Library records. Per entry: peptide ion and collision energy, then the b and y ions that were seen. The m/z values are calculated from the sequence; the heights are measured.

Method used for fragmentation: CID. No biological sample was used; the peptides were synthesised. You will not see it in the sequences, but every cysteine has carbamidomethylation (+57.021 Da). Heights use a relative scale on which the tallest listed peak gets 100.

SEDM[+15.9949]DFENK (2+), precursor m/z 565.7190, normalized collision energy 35
217.082	23	b2
261.156	16	y2
332.109	9	b3
390.198	14	y3
400.168	1	y6++
457.682	23	y7++
479.144	8	b4
522.203	4	y8++
537.267	15	y4
594.171	10	b5
652.294	19	y5
741.240	11	b6
799.329	15	y6
870.282	17	b7
914.356	100	y7
984.325	7	b8
1043.399	1	y8

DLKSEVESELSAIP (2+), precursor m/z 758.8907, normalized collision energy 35
229.118	1	b2
229.155	1	y2
300.192	1	y3
357.213	2	b3
387.224	1	y4
401.203	1	b7++
444.245	1	b4
500.308	1	y5
509.240	1	b9++
565.782	1	b10++
573.288	1	b5
609.298	1	b11++
629.350	1	y6
644.817	21	b12++
644.835	21	y12++
672.356	3	b6
701.359	100	b13++
701.377	100	y13++
716.383	1	y7
801.399	2	b7
845.425	1	y8
888.431	1	b8
944.494	1	y9
1017.474	1	b9
1073.536	1	y10
1130.558	1	b10
1160.568	1	y11
1217.590	1	b11
1288.627	9	b12
1288.663	9	y12
1401.711	10	b13
1401.747	10	y13

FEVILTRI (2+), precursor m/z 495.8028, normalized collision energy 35
251.671	1	y4++
277.118	89	b2
288.203	11	y2
308.213	1	y5++
357.747	4	y6++
376.187	52	b3
389.251	39	y3
430.255	94	b7++
489.271	1	b4
502.335	53	y4
602.355	16	b5
615.419	77	y5
703.403	6	b6
714.487	100	y6
843.530	2	y7
859.504	14	b7

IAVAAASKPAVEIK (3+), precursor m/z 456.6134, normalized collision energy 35
147.113	1	y1
185.128	8	b2
260.197	3	y2
284.197	2	b3
328.703	3	y6++
355.234	1	b4
356.721	2	b8++
389.239	1	y3
392.750	1	y7++
405.248	1	b9++
426.271	1	b5
436.266	1	y8++
471.785	2	y9++
488.308	1	y4
490.300	1	b11++
497.308	1	b6
507.303	6	y10++
542.822	17	y11++
554.822	1	b12++
559.345	1	y5
584.340	1	b7
592.356	100	y12++
611.364	1	b13++
627.874	30	y13++
656.398	4	y6
712.435	1	b8
784.493	1	y7
871.525	1	y8
880.525	1	b10
942.562	1	y9
979.594	1	b11
1013.599	1	y10
1084.636	1	y11
1108.636	1	b12

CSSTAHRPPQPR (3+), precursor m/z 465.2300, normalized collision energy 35
175.119	2	y1
248.070	11	b2
249.145	2	y4++
272.172	1	y2
297.672	5	y5++
335.102	6	b3
375.722	10	y6++
400.230	4	y3
400.677	12	b7++
436.150	3	b4
444.252	44	y7++
449.203	24	b8++
479.770	21	y8++
497.283	4	y4
507.187	2	b5
530.294	22	y9++
561.759	10	b10++
573.810	100	y10++
594.336	12	y5
617.326	26	y11++
644.246	4	b6
800.347	2	b7

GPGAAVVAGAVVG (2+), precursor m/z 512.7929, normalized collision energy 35
155.081	1	b2
175.108	17	y2
212.103	1	b3
274.176	8	y3
283.140	4	b4
345.213	3	y4
354.177	7	b5
402.235	14	y5
453.246	48	b6
473.272	34	y6
552.314	33	b7
572.340	40	y7
623.351	17	b8
671.409	6	y8
680.373	4	b9
742.446	7	y9
751.410	24	b10
813.483	4	y10
850.478	100	b11
870.504	1	y11
967.557	1	y12

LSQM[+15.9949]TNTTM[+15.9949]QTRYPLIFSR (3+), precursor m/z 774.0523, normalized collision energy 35
262.151	1	y2
318.197	1	y5++
329.182	2	b3
366.724	4	y6++
409.219	6	y3
448.255	2	y7++
476.217	9	b4
522.303	4	y4
526.306	11	y8++
576.830	18	y9++
577.265	18	b5
635.388	4	y5
640.859	16	y10++
691.308	5	b6
713.327	12	b12++
714.377	25	y11++
732.440	28	y6
764.901	52	y12++
792.356	2	b7
794.858	5	b13++
815.424	40	y13++
843.385	2	b14++
872.446	61	y14++
893.403	2	b8
895.504	8	y7
899.927	2	b15++
922.970	100	y15++
956.469	8	b16++
996.487	94	y16++
1040.439	3	b9
1051.605	9	y8
1060.517	22	y17++
1073.519	2	b18++
1104.033	17	y18++
1152.652	1	y9
1168.497	1	b10
1269.545	1	b11
1425.646	1	b12
1588.709	1	b13
1798.846	1	b15

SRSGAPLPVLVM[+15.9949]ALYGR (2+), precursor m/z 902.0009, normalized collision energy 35
331.172	7	b3
383.714	2	b8++
388.194	3	b4
395.204	8	y3
433.248	2	b9++
459.231	19	b5
489.790	11	b10++
508.288	6	y4
519.294	3	y9++
539.324	7	b11++
556.284	5	b6
567.821	7	y10++
579.325	20	y5
612.842	8	b12++
624.363	8	y11++
648.361	16	b13++
669.368	27	b7
672.889	10	y12++
708.408	7	y13++
726.360	14	y6
766.421	13	b8
780.434	100	y15++
786.434	10	b15++
814.945	9	b16++
825.429	13	y7
858.485	31	y16++
865.489	46	b9
938.513	19	y8
978.573	27	b10
1037.581	8	y9
1077.641	25	b11
1134.634	44	y10
1224.677	8	b12
1247.718	4	y11
1295.714	8	b13
1344.771	45	y12
1408.798	21	b14
1415.808	3	y13
1472.829	6	y14
1559.861	24	y15
1571.861	2	b15
1628.883	12	b16

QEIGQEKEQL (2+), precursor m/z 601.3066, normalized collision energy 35
258.108	41	b2
260.160	14	y2
371.193	40	b3
389.203	8	y3
407.209	21	b7++
416.214	4	y7++
428.214	20	b4
471.730	30	b8++
472.756	37	y8++
517.298	48	y4
535.759	100	b9++
537.277	18	y9++
556.273	18	b5
646.341	49	y5
685.315	21	b6
774.399	14	y6
813.410	20	b7
831.421	93	y7
942.453	19	b8
944.505	59	y8
1070.511	4	b9
1073.547	9	y9

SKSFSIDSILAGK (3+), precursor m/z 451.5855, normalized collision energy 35
138.089	1	y3++
147.113	2	y1
152.087	1	b3++
194.631	3	y4++
204.134	10	y2
216.134	13	b2
225.621	1	b4++
251.173	3	y5++
269.137	5	b5++
275.171	30	y3
294.689	8	y6++
303.166	24	b3
325.679	31	b6++
352.203	38	y7++
383.193	42	b7++
388.255	100	y4
408.745	16	y8++
450.235	1	b4
452.261	1	y9++
483.251	30	b9++
501.340	19	y5
525.795	6	y10++
537.267	32	b5
539.793	14	b10++
569.311	8	y11++
575.311	15	b11++
588.372	36	y6
603.822	3	b12++
633.359	1	y12++
650.351	27	b6
703.398	65	y7
765.378	8	b7
816.483	2	y8
852.410	4	b8
903.515	1	y9
965.494	2	b9
1050.583	1	y10
1078.578	1	b10

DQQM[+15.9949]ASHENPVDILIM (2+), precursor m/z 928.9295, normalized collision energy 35
263.142	1	y2
372.151	1	b3
376.226	1	y3
472.182	1	b8++
489.311	1	y4
519.187	1	b4
529.204	1	b9++
577.730	1	b10++
590.224	1	b5
604.337	1	y5
627.264	2	b11++
634.321	1	y11++
669.840	1	y12++
677.256	1	b6
684.778	17	b12++
741.320	61	b13++
743.357	1	y13++
797.862	100	b14++
800.459	4	y7
807.387	1	y14++
814.315	2	b7
854.404	69	b15++
871.416	2	y15++
914.502	1	y8
943.357	1	b8
1043.544	1	y9
1057.400	7	b9
1154.453	1	b10
1180.603	1	y10
1253.521	3	b11
1267.635	1	y11
1338.672	1	y12
1368.548	2	b12
1481.633	5	b13
1485.708	1	y13
1594.717	1	b14
1613.766	1	y14
1707.801	1	b15

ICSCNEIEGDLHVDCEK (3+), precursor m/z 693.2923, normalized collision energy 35
274.122	11	b2
276.110	1	y4++
276.155	1	y2
361.154	1	b3
394.174	3	y6++
436.186	4	y3
450.716	6	y7++
508.229	1	y8++
521.185	1	b4
536.740	8	y9++
551.213	5	y4
601.261	6	y10++
635.228	1	b5
650.281	13	y5
657.803	17	y11++
714.798	1	b12++
722.325	6	y12++
764.270	4	b6
764.332	4	b13++
779.346	11	y13++
787.340	5	y6
821.845	1	b14++
859.361	16	y14++
877.354	1	b7
900.424	3	y7
901.861	1	b15++
902.877	100	y15++
966.382	1	b16++
982.893	28	y16++
1006.397	1	b8
1015.451	1	y8
1063.418	1	b9
1072.473	5	y9
1178.445	2	b10
1201.515	4	y10
1291.529	1	b11
1314.599	1	y11
1428.588	1	b12
1443.642	1	y12
1557.685	1	y13
1642.684	1	b14

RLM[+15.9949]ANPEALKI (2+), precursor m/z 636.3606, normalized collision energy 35
260.197	15	y2
270.192	1	b2
287.184	1	y5++
301.658	1	b5++
350.184	2	b6++
373.281	10	y3
414.705	9	b7++
417.228	1	b3
428.250	1	y8++
444.318	8	y4
450.224	18	b8++
488.265	3	b4
506.766	9	b9++
558.310	2	y10++
573.361	1	y5
602.308	20	b5
670.413	5	y6
699.361	1	b6
784.456	1	y7
828.403	20	b7
855.493	1	y8
899.440	43	b8
1002.529	1	y9
1012.524	100	b9
1115.613	1	y10
1140.619	2	b10